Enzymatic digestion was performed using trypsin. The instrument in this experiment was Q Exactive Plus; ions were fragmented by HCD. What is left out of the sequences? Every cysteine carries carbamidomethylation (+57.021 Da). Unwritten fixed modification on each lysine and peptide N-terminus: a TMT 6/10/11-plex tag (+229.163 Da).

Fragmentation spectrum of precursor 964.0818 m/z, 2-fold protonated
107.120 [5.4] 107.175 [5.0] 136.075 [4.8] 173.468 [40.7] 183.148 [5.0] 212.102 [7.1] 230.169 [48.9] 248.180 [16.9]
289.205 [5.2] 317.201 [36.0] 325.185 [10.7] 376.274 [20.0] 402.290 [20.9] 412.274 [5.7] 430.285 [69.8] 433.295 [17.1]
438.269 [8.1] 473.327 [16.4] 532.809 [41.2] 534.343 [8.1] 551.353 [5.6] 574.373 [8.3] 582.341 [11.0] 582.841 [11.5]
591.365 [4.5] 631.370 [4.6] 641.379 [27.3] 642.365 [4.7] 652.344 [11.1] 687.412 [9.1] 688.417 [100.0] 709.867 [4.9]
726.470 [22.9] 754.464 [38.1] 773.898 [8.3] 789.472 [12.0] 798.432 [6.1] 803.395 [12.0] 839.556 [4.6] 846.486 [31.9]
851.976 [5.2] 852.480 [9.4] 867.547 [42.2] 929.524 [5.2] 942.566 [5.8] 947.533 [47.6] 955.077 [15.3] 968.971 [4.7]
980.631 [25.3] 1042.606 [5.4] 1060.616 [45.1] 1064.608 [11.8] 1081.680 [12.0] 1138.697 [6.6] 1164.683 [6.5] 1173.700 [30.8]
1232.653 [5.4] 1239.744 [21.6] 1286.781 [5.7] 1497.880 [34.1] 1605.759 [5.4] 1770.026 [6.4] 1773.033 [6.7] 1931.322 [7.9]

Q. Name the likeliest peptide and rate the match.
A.
#1 SLPNIIITGTPGTGK (confidence 99%)

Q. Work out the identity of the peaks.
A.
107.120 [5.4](?) 107.175 [5.0](?) 136.075 [4.8](?) 173.468 [40.7](?) 183.148 [5.0](?) 212.102 [7.1](int(PN)) 230.169 [48.9](whole tag) 248.180 [16.9](?)
289.205 [5.2](a1) 317.201 [36.0](b1) 325.185 [10.7](int(LPN)) 376.274 [20.0](y1) 402.290 [20.9](a2) 412.274 [5.7](b2-H2O) 430.285 [69.8](b2) 433.295 [17.1](y2)
438.269 [8.1](int(LPNI)) 473.327 [16.4](?) 532.809 [41.2](?) 534.343 [8.1](y3) 551.353 [5.6](int(PNIII)) 574.373 [8.3](?) 582.341 [11.0](?) 582.841 [11.5](?)
591.365 [4.5](y4) 631.370 [4.6](?) 641.379 [27.3](b4) 642.365 [4.7](?) 652.344 [11.1](?) 687.412 [9.1](?) 688.417 [100.0](y5) 709.867 [4.9](?)
726.470 [22.9](a5) 754.464 [38.1](b5) 773.898 [8.3](?) 789.472 [12.0](y6) 798.432 [6.1](?) 803.395 [12.0](?) 839.556 [4.6](a6) 846.486 [31.9](y7)
851.976 [5.2](?) 852.480 [9.4](?) 867.547 [42.2](b6) 929.524 [5.2](y8-H2O) 942.566 [5.8](?) 947.533 [47.6](y8) 955.077 [15.3](p-H2O(2+)) 968.971 [4.7](?)
980.631 [25.3](b7) 1042.606 [5.4](y9-H2O) 1060.616 [45.1](y9) 1064.608 [11.8](?) 1081.680 [12.0](b8) 1138.697 [6.6](b9) 1164.683 [6.5](?) 1173.700 [30.8](y10)
1232.653 [5.4](?) 1239.744 [21.6](b10) 1286.781 [5.7](y11) 1497.880 [34.1](y13) 1605.759 [5.4](?) 1770.026 [6.4](?) 1773.033 [6.7](?) 1931.322 [7.9](?)

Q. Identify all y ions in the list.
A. y1, y2, y3, y4, y5, y6, y7, y8, y9, y10, y11 and y13.

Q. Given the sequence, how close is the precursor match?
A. Taking 964.0851 as the calculated m/z, the error equals -3.4 ppm.